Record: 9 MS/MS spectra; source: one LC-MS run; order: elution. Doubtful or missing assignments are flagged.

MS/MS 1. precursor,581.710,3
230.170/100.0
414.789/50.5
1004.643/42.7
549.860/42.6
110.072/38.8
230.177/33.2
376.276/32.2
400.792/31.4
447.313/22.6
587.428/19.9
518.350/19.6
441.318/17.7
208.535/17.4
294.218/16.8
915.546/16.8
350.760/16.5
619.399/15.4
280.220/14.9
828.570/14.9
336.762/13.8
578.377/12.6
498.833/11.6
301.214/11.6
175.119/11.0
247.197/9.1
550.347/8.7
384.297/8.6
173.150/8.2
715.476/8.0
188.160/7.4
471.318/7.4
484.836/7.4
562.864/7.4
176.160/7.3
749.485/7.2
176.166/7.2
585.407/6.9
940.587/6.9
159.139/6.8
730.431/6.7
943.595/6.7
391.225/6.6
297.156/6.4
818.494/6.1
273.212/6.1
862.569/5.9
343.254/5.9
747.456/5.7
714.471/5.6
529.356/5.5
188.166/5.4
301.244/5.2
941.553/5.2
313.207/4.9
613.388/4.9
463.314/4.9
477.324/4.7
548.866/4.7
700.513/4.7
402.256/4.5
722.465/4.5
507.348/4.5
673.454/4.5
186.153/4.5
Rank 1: [TMT6plex]-K[TMT6plex]LQPAQTAAK[TMT6plex]
Probability correct: 99%
Alternatives: nothing close
Fragment ions:
230.170/100.0 (whole tag)
414.789/50.5 (b3^2)
1004.643/42.7 (?)
549.860/42.6 (?)
110.072/38.8 (?)
230.177/33.2 (?)
376.276/32.2 (y1)
400.792/31.4 (?)
447.313/22.6 (y2)
587.428/19.9 (b1)
518.350/19.6 (y3)
441.318/17.7 (?)
208.535/17.4 (?)
294.218/16.8 (b1^2)
915.546/16.8 (y7)
350.760/16.5 (b2^2)
619.399/15.4 (y4)
280.220/14.9 (?)
828.570/14.9 (b3)
336.762/13.8 (?)
578.377/12.6 (?)
498.833/11.6 (b5^2)
301.214/11.6 (?)
175.119/11.0 (?)
247.197/9.1 (?)
550.347/8.7 (?)
384.297/8.6 (?)
173.150/8.2 (?)
715.476/8.0 (?)
188.160/7.4 (?)
471.318/7.4 (?)
484.836/7.4 (?)
562.864/7.4 (b6^2)
176.160/7.3 (?)
749.485/7.2 (?)
176.166/7.2 (?)
585.407/6.9 (?)
940.587/6.9 (?)
159.139/6.8 (?)
730.431/6.7 (y5-NH3)
943.595/6.7 (?)
391.225/6.6 (?)
297.156/6.4 (int(QPA))
818.494/6.1 (y6)
273.212/6.1 (?)
862.569/5.9 (?)
343.254/5.9 (?)
747.456/5.7 (y5)
714.471/5.6 (?)
529.356/5.5 (?)
188.166/5.4 (?)
301.244/5.2 (?)
941.553/5.2 (?)
313.207/4.9 (?)
613.388/4.9 (b7^2)
463.314/4.9 (b4^2)
477.324/4.7 (?)
548.866/4.7 (?)
700.513/4.7 (b2)
402.256/4.5 (?)
722.465/4.5 (?)
507.348/4.5 (?)
673.454/4.5 (?)
186.153/4.5 (?)

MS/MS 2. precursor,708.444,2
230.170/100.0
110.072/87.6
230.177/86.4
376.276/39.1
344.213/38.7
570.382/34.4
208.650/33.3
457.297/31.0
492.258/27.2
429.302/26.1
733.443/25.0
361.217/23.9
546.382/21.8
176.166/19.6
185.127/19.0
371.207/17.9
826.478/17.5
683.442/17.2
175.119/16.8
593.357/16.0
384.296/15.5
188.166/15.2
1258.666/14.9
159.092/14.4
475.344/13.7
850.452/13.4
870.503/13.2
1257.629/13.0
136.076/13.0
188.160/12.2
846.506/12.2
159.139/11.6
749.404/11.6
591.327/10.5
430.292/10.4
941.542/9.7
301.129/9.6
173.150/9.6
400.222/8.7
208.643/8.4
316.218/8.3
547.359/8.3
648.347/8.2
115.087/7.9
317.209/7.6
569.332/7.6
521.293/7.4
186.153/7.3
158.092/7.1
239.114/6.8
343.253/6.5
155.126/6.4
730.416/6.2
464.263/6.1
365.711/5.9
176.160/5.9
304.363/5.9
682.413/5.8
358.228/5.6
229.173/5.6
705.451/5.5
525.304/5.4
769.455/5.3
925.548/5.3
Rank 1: [TMT6plex]-NIIYHAVK[TMT6plex]
Probability correct: 80%
Alternatives: [TMT6plex]-NILYHAVK[TMT6plex] (prob. 20%)
Fragment ions for the leading candidate:
230.170/100.0 (whole tag)
110.072/87.6 (imm(H))
230.177/86.4 (?)
376.276/39.1 (y1)
344.213/38.7 (b1)
570.382/34.4 (b3)
208.650/33.3 (?)
457.297/31.0 (b2)
492.258/27.2 (?)
429.302/26.1 (a2)
733.443/25.0 (b4)
361.217/23.9 (?)
546.382/21.8 (y3)
176.166/19.6 (?)
185.127/19.0 (?)
371.207/17.9 (?)
826.478/17.5 (?)
683.442/17.2 (y4)
175.119/16.8 (?)
593.357/16.0 (?)
384.296/15.5 (?)
188.166/15.2 (?)
1258.666/14.9 (?)
159.092/14.4 (?)
475.344/13.7 (y2)
850.452/13.4 (?)
870.503/13.2 (b5)
1257.629/13.0 (?)
136.076/13.0 (imm(Y))
188.160/12.2 (?)
846.506/12.2 (y5)
159.139/11.6 (?)
749.404/11.6 (?)
591.327/10.5 (?)
430.292/10.4 (?)
941.542/9.7 (b6)
301.129/9.6 (?)
173.150/9.6 (?)
400.222/8.7 (?)
208.643/8.4 (?)
316.218/8.3 (a1)
547.359/8.3 (?)
648.347/8.2 (?)
115.087/7.9 (?)
317.209/7.6 (?)
569.332/7.6 (?)
521.293/7.4 (?)
186.153/7.3 (?)
158.092/7.1 (?)
239.114/6.8 (?)
343.253/6.5 (?)
155.126/6.4 (?)
730.416/6.2 (?)
464.263/6.1 (?)
365.711/5.9 (?)
176.160/5.9 (?)
304.363/5.9 (?)
682.413/5.8 (?)
358.228/5.6 (?)
229.173/5.6 (?)
705.451/5.5 (a4)
525.304/5.4 (?)
769.455/5.3 (?)
925.548/5.3 (?)

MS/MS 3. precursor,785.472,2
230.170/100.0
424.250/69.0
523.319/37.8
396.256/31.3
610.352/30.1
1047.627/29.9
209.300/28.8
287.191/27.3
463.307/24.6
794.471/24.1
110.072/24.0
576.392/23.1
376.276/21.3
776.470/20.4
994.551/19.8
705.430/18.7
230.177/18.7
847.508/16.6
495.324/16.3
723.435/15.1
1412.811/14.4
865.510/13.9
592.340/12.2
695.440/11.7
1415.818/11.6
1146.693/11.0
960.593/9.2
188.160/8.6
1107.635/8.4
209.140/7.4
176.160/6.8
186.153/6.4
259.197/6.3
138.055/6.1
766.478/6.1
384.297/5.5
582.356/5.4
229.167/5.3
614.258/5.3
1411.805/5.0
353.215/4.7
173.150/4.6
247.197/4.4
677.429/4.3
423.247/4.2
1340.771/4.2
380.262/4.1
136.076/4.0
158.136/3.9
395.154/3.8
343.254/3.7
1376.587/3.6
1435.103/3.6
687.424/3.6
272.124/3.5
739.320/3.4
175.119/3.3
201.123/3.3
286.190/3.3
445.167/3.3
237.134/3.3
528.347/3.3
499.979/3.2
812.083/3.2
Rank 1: [TMT6plex]-GHVSLAAELSK[TMT6plex]
Probability correct: 99%
Alternatives: nothing close
Fragment ions:
230.170/100.0 (whole tag)
424.250/69.0 (b2)
523.319/37.8 (b3)
396.256/31.3 (a2)
610.352/30.1 (b4)
1047.627/29.9 (y8)
209.300/28.8 (?)
287.191/27.3 (b1)
463.307/24.6 (y2)
794.471/24.1 (b6)
110.072/24.0 (imm(H))
576.392/23.1 (y3)
376.276/21.3 (y1)
776.470/20.4 (y5)
994.551/19.8 (b8)
705.430/18.7 (y4)
230.177/18.7 (?)
847.508/16.6 (y6)
495.324/16.3 (a3)
723.435/15.1 (b5)
1412.811/14.4 (?)
865.510/13.9 (b7)
592.340/12.2 (b4-H2O)
695.440/11.7 (a5)
1415.818/11.6 (?)
1146.693/11.0 (y9)
960.593/9.2 (y7)
188.160/8.6 (?)
1107.635/8.4 (b9)
209.140/7.4 (int(HV-CO))
176.160/6.8 (?)
186.153/6.4 (?)
259.197/6.3 (a1)
138.055/6.1 (?)
766.478/6.1 (a6)
384.297/5.5 (?)
582.356/5.4 (a4)
229.167/5.3 (?)
614.258/5.3 (?)
1411.805/5.0 (?)
353.215/4.7 (b5-H2O^2)
173.150/4.6 (?)
247.197/4.4 (?)
677.429/4.3 (?)
423.247/4.2 (?)
1340.771/4.2 (?)
380.262/4.1 (?)
136.076/4.0 (?)
158.136/3.9 (?)
395.154/3.8 (?)
343.254/3.7 (?)
1376.587/3.6 (?)
1435.103/3.6 (?)
687.424/3.6 (y4-H2O)
272.124/3.5 (int(AAE))
739.320/3.4 (?)
175.119/3.3 (?)
201.123/3.3 (int(SL))
286.190/3.3 (?)
445.167/3.3 (?)
237.134/3.3 (int(HV))
528.347/3.3 (?)
499.979/3.2 (?)
812.083/3.2 (?)

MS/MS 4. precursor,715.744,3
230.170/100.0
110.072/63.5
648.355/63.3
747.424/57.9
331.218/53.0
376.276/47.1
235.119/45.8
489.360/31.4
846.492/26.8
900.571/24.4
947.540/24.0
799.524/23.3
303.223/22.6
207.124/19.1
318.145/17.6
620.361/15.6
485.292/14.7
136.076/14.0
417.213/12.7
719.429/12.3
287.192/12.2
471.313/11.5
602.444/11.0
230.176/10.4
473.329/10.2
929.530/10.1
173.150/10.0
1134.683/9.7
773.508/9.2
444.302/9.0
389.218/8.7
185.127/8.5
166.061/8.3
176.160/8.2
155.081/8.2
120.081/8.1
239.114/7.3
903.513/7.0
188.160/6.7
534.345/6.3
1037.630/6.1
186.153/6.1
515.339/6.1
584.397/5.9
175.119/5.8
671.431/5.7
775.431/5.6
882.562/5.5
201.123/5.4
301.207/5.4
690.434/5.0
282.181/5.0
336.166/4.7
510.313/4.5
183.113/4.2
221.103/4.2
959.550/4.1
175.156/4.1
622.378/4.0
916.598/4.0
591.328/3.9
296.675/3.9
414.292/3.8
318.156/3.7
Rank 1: [TMT6plex]-TPGYVVTPHTM[Oxidation]NLLK[TMT6plex]
Probability correct: 99%
Alternatives: nothing close
Fragment ions:
230.170/100.0 (whole tag)
110.072/63.5 (imm(H))
648.355/63.3 (b4)
747.424/57.9 (b5)
331.218/53.0 (b1)
376.276/47.1 (y1)
235.119/45.8 (int(PH))
489.360/31.4 (y2)
846.492/26.8 (b6)
900.571/24.4 (y6-CH4SO)
947.540/24.0 (b7)
799.524/23.3 (y5-CH4SO)
303.223/22.6 (a1)
207.124/19.1 (int(PH-CO))
318.145/17.6 (int(PGY))
620.361/15.6 (a4)
485.292/14.7 (b3)
136.076/14.0 (imm(Y))
417.213/12.7 (int(PGYV))
719.429/12.3 (a5)
287.192/12.2 (?)
471.313/11.5 (?)
602.444/11.0 (y3)
230.176/10.4 (?)
473.329/10.2 (?)
929.530/10.1 (b7-H2O)
173.150/10.0 (?)
1134.683/9.7 (y8-CH4SO)
773.508/9.2 (?)
444.302/9.0 (?)
389.218/8.7 (?)
185.127/8.5 (?)
166.061/8.3 (?)
176.160/8.2 (?)
155.081/8.2 (int(PG))
120.081/8.1 (?)
239.114/7.3 (int(HT))
903.513/7.0 (?)
188.160/6.7 (?)
534.345/6.3 (?)
1037.630/6.1 (y7-CH4SO)
186.153/6.1 (?)
515.339/6.1 (?)
584.397/5.9 (?)
175.119/5.8 (?)
671.431/5.7 (?)
775.431/5.6 (?)
882.562/5.5 (?)
201.123/5.4 (int(VT))
301.207/5.4 (?)
690.434/5.0 (?)
282.181/5.0 (?)
336.166/4.7 (int(TPH))
510.313/4.5 (?)
183.113/4.2 (int(VT-H2O))
221.103/4.2 (int(HT-H2O))
959.550/4.1 (?)
175.156/4.1 (?)
622.378/4.0 (?)
916.598/4.0 (?)
591.328/3.9 (b9^2)
296.675/3.9 (?)
414.292/3.8 (?)
318.156/3.7 (int(TPH-H2O))

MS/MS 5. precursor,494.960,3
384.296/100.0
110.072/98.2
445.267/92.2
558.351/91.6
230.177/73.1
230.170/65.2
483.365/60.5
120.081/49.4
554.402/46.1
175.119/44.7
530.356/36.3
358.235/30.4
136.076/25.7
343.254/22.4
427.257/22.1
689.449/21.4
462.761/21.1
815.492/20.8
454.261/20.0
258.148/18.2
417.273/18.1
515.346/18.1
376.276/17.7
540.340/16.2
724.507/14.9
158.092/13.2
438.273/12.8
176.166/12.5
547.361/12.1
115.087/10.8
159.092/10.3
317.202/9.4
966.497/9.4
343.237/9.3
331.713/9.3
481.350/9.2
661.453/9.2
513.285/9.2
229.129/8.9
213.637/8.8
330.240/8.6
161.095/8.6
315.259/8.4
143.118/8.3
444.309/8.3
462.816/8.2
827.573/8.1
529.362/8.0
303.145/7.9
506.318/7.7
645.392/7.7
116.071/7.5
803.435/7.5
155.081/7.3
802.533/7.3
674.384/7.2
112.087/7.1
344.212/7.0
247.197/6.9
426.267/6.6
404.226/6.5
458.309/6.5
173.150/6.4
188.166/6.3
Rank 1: [TMT6plex]-IYRFDTVIAR
Probability correct: 99%
Alternatives: nothing close
Fragment ions:
384.296/100.0 (?)
110.072/98.2 (?)
445.267/92.2 (?)
558.351/91.6 (?)
230.177/73.1 (?)
230.170/65.2 (whole tag)
483.365/60.5 (?)
120.081/49.4 (imm(F))
554.402/46.1 (?)
175.119/44.7 (y1)
530.356/36.3 (?)
358.235/30.4 (?)
136.076/25.7 (imm(Y))
343.254/22.4 (b1)
427.257/22.1 (?)
689.449/21.4 (?)
462.761/21.1 (b5^2)
815.492/20.8 (?)
454.261/20.0 (?)
258.148/18.2 (?)
417.273/18.1 (?)
515.346/18.1 (?)
376.276/17.7 (?)
540.340/16.2 (?)
724.507/14.9 (?)
158.092/13.2 (y1-NH3)
438.273/12.8 (?)
176.166/12.5 (?)
547.361/12.1 (?)
115.087/10.8 (?)
159.092/10.3 (?)
317.202/9.4 (?)
966.497/9.4 (?)
343.237/9.3 (?)
331.713/9.3 (b3^2)
481.350/9.2 (?)
661.453/9.2 (?)
513.285/9.2 (b6^2)
229.129/8.9 (y2-NH3)
213.637/8.8 (?)
330.240/8.6 (?)
161.095/8.6 (?)
315.259/8.4 (a1)
143.118/8.3 (?)
444.309/8.3 (?)
462.816/8.2 (?)
827.573/8.1 (?)
529.362/8.0 (?)
303.145/7.9 (?)
506.318/7.7 (b2)
645.392/7.7 (b3-NH3)
116.071/7.5 (?)
803.435/7.5 (y7-H2O)
155.081/7.3 (?)
802.533/7.3 (?)
674.384/7.2 (y6)
112.087/7.1 (imm(R-NH3))
344.212/7.0 (?)
247.197/6.9 (?)
426.267/6.6 (?)
404.226/6.5 (?)
458.309/6.5 (y4)
173.150/6.4 (?)
188.166/6.3 (?)

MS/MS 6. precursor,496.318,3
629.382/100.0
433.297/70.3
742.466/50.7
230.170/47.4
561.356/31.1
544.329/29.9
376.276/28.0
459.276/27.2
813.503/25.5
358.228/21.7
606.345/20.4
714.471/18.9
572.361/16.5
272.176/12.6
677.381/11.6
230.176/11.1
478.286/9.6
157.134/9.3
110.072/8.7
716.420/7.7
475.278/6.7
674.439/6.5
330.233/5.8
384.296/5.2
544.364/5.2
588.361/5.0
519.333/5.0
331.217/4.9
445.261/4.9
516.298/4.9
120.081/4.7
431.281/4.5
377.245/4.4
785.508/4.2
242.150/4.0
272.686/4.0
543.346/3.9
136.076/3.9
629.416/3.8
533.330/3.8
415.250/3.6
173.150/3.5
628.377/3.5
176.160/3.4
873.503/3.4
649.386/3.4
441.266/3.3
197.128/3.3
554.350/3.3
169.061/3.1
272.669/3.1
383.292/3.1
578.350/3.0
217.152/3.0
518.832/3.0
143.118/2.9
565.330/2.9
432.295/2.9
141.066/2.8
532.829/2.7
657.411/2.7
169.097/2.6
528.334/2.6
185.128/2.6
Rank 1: [TMT6plex]-QTIGLALQGK[TMT6plex]
Probability correct: 99%
Alternatives: nothing close
Fragment ions:
629.382/100.0 (b4)
433.297/70.3 (y2)
742.466/50.7 (b5)
230.170/47.4 (whole tag)
561.356/31.1 (y3)
544.329/29.9 (y3-NH3)
376.276/28.0 (y1)
459.276/27.2 (b2)
813.503/25.5 (b6)
358.228/21.7 (b1)
606.345/20.4 (?)
714.471/18.9 (a5)
572.361/16.5 (b3)
272.176/12.6 (?)
677.381/11.6 (?)
230.176/11.1 (?)
478.286/9.6 (?)
157.134/9.3 (int(LA-CO))
110.072/8.7 (?)
716.420/7.7 (?)
475.278/6.7 (?)
674.439/6.5 (y4)
330.233/5.8 (a1)
384.296/5.2 (?)
544.364/5.2 (a3)
588.361/5.0 (?)
519.333/5.0 (?)
331.217/4.9 (?)
445.261/4.9 (?)
516.298/4.9 (?)
120.081/4.7 (?)
431.281/4.5 (a2)
377.245/4.4 (y9^3)
785.508/4.2 (a6)
242.150/4.0 (int(LQ))
272.686/4.0 (?)
543.346/3.9 (y3-H2O)
136.076/3.9 (?)
629.416/3.8 (?)
533.330/3.8 (?)
415.250/3.6 (?)
173.150/3.5 (?)
628.377/3.5 (?)
176.160/3.4 (?)
873.503/3.4 (?)
649.386/3.4 (?)
441.266/3.3 (b2-H2O)
197.128/3.3 (?)
554.350/3.3 (b3-H2O)
169.061/3.1 (?)
272.669/3.1 (y3-NH3^2)
383.292/3.1 (?)
578.350/3.0 (?)
217.152/3.0 (y2^2)
518.832/3.0 (?)
143.118/2.9 (?)
565.330/2.9 (?)
432.295/2.9 (?)
141.066/2.8 (?)
532.829/2.7 (?)
657.411/2.7 (y4-NH3)
169.097/2.6 (?)
528.334/2.6 (?)
185.128/2.6 (int(LA))

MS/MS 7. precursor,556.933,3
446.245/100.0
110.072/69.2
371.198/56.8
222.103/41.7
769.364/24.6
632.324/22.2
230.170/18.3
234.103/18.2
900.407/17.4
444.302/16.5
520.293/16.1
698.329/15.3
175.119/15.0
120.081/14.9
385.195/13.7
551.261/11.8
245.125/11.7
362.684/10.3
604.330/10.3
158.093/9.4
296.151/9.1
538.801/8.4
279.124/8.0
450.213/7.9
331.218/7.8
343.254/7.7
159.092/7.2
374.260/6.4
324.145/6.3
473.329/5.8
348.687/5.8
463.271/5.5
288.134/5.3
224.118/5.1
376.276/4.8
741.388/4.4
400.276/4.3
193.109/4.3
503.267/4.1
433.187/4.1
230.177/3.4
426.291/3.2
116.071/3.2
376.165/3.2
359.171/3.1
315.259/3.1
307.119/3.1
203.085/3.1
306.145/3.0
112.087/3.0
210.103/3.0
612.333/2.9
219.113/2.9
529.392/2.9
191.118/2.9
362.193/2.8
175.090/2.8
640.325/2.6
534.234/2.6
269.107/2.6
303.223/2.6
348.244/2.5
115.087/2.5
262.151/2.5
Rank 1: [TMT6plex]-TDWHMAFTGMSR
Probability correct: 99%
Alternatives: nothing close
Fragment ions:
446.245/100.0 (b2)
110.072/69.2 (imm(H))
371.198/56.8 (?)
222.103/41.7 (?)
769.364/24.6 (y7)
632.324/22.2 (b3)
230.170/18.3 (whole tag)
234.103/18.2 (?)
900.407/17.4 (?)
444.302/16.5 (?)
520.293/16.1 (?)
698.329/15.3 (y6)
175.119/15.0 (y1)
120.081/14.9 (imm(F))
385.195/13.7 (b4^2)
551.261/11.8 (y5)
245.125/11.7 (y2-NH3)
362.684/10.3 (?)
604.330/10.3 (a3)
158.093/9.4 (y1-NH3)
296.151/9.1 (int(WH-CO))
538.801/8.4 (?)
279.124/8.0 (?)
450.213/7.9 (y4)
331.218/7.8 (b1)
343.254/7.7 (?)
159.092/7.2 (imm(W))
374.260/6.4 (?)
324.145/6.3 (int(WH))
473.329/5.8 (?)
348.687/5.8 (?)
463.271/5.5 (?)
288.134/5.3 (int(FTG-H2O))
224.118/5.1 (?)
376.276/4.8 (?)
741.388/4.4 (?)
400.276/4.3 (?)
193.109/4.3 (?)
503.267/4.1 (?)
433.187/4.1 (y4-NH3)
230.177/3.4 (?)
426.291/3.2 (?)
116.071/3.2 (?)
376.165/3.2 (y3-NH3)
359.171/3.1 (?)
315.259/3.1 (?)
307.119/3.1 (?)
203.085/3.1 (int(MA))
306.145/3.0 (int(FTG))
112.087/3.0 (imm(R-NH3))
210.103/3.0 (?)
612.333/2.9 (?)
219.113/2.9 (int(AF))
529.392/2.9 (?)
191.118/2.9 (int(AF-CO))
362.193/2.8 (?)
175.090/2.8 (int(MA-CO))
640.325/2.6 (?)
534.234/2.6 (y5-NH3)
269.107/2.6 (int(HM))
303.223/2.6 (a1)
348.244/2.5 (?)
115.087/2.5 (?)
262.151/2.5 (y2)

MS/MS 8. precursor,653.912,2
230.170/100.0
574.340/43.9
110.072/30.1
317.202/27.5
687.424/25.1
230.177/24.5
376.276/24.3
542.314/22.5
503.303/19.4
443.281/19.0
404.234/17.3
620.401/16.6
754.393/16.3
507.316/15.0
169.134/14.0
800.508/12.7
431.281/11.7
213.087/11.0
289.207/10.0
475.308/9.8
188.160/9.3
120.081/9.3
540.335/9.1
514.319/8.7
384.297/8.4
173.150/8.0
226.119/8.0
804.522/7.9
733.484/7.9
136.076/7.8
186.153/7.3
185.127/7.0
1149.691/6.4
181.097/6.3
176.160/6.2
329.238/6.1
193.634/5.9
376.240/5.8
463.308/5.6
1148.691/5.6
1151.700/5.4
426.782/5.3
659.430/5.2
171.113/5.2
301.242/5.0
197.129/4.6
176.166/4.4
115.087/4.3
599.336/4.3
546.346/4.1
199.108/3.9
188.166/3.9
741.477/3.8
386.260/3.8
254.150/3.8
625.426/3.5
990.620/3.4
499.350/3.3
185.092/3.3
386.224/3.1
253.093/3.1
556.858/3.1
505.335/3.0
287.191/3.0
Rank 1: [TMT6plex]-SSVAILMK[TMT6plex]
Probability correct: 99%
Alternatives: nothing close
Fragment ions:
230.170/100.0 (whole tag)
574.340/43.9 (b4)
110.072/30.1 (?)
317.202/27.5 (b1)
687.424/25.1 (b5)
230.177/24.5 (?)
376.276/24.3 (y1)
542.314/22.5 (?)
503.303/19.4 (b3)
443.281/19.0 (?)
404.234/17.3 (b2)
620.401/16.6 (y3)
754.393/16.3 (?)
507.316/15.0 (y2)
169.134/14.0 (?)
800.508/12.7 (b6)
431.281/11.7 (?)
213.087/11.0 (?)
289.207/10.0 (a1)
475.308/9.8 (a3)
188.160/9.3 (?)
120.081/9.3 (?)
540.335/9.1 (?)
514.319/8.7 (?)
384.297/8.4 (?)
173.150/8.0 (?)
226.119/8.0 (?)
804.522/7.9 (y5)
733.484/7.9 (y4)
136.076/7.8 (?)
186.153/7.3 (?)
185.127/7.0 (?)
1149.691/6.4 (?)
181.097/6.3 (?)
176.160/6.2 (?)
329.238/6.1 (?)
193.634/5.9 (?)
376.240/5.8 (a2)
463.308/5.6 (?)
1148.691/5.6 (?)
1151.700/5.4 (?)
426.782/5.3 (?)
659.430/5.2 (a5)
171.113/5.2 (?)
301.242/5.0 (?)
197.129/4.6 (?)
176.166/4.4 (?)
115.087/4.3 (?)
599.336/4.3 (?)
546.346/4.1 (a4)
199.108/3.9 (?)
188.166/3.9 (?)
741.477/3.8 (?)
386.260/3.8 (?)
254.150/3.8 (?)
625.426/3.5 (?)
990.620/3.4 (y7)
499.350/3.3 (?)
185.092/3.3 (?)
386.224/3.1 (b2-H2O)
253.093/3.1 (?)
556.858/3.1 (?)
505.335/3.0 (?)
287.191/3.0 (?)

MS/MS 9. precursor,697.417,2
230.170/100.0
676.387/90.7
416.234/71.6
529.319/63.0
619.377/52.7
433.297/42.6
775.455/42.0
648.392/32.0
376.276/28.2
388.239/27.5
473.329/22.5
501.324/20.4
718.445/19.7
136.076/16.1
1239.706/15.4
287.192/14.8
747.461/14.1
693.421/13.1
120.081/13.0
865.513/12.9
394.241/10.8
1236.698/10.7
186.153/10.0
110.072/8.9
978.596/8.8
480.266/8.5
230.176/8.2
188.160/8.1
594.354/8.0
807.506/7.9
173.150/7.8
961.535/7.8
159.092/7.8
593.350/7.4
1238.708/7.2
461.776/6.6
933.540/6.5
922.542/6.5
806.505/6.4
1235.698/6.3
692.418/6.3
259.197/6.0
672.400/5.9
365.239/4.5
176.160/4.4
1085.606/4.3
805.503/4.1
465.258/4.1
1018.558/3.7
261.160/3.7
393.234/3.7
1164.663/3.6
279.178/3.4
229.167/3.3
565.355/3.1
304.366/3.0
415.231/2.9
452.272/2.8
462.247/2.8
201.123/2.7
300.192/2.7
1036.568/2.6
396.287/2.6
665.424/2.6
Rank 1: [TMT6plex]-GELFVWGK[TMT6plex]
Probability correct: 99%
Alternatives: nothing close
Fragment ions:
230.170/100.0 (whole tag)
676.387/90.7 (b4)
416.234/71.6 (b2)
529.319/63.0 (b3)
619.377/52.7 (y3)
433.297/42.6 (y2)
775.455/42.0 (b5)
648.392/32.0 (a4)
376.276/28.2 (y1)
388.239/27.5 (a2)
473.329/22.5 (?)
501.324/20.4 (a3)
718.445/19.7 (y4)
136.076/16.1 (?)
1239.706/15.4 (?)
287.192/14.8 (b1)
747.461/14.1 (a5)
693.421/13.1 (?)
120.081/13.0 (imm(F))
865.513/12.9 (y5)
394.241/10.8 (?)
1236.698/10.7 (?)
186.153/10.0 (?)
110.072/8.9 (?)
978.596/8.8 (y6)
480.266/8.5 (?)
230.176/8.2 (?)
188.160/8.1 (?)
594.354/8.0 (?)
807.506/7.9 (?)
173.150/7.8 (?)
961.535/7.8 (b6)
159.092/7.8 (imm(W))
593.350/7.4 (?)
1238.708/7.2 (?)
461.776/6.6 (?)
933.540/6.5 (a6)
922.542/6.5 (?)
806.505/6.4 (?)
1235.698/6.3 (?)
692.418/6.3 (?)
259.197/6.0 (a1)
672.400/5.9 (?)
365.239/4.5 (?)
176.160/4.4 (?)
1085.606/4.3 (?)
805.503/4.1 (?)
465.258/4.1 (?)
1018.558/3.7 (b7)
261.160/3.7 (int(LF))
393.234/3.7 (?)
1164.663/3.6 (?)
279.178/3.4 (?)
229.167/3.3 (?)
565.355/3.1 (?)
304.366/3.0 (?)
415.231/2.9 (?)
452.272/2.8 (?)
462.247/2.8 (?)
201.123/2.7 (?)
300.192/2.7 (?)
1036.568/2.6 (?)
396.287/2.6 (?)
665.424/2.6 (?)

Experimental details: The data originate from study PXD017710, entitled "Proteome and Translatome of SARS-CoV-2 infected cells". Sample source (organism): Homo sapiens. The sample: run type: fraction series; material: cells; fraction: 7. Enzymatic digestion was performed using trypsin. Precursors were fragmented using HCD; instrument: Q Exactive HF.